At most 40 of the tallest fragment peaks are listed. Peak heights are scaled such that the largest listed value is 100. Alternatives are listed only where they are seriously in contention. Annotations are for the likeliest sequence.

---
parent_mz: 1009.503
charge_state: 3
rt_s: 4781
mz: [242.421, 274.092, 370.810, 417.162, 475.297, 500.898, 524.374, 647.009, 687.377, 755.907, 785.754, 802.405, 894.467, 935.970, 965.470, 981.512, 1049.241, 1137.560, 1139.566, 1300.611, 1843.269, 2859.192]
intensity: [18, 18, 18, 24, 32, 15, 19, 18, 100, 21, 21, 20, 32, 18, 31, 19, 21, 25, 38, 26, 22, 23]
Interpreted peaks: y4 475.30, y6 687.38, y7 802.41, y8 965.47, y10 1137.56, y11 1300.61, int. VDSD 417.16
Rank 1: LVSKQEDLAVDSDVVQYTAYDPDTARK, toss-up

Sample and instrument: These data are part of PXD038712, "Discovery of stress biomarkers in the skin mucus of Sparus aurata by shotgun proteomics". Species of origin: Sparus aurata. Recorded for this sample: material: skin mucus; treatment: hypoxia. Proteins were subjected to digestion with trypsin. Instrument used: Q Exactive.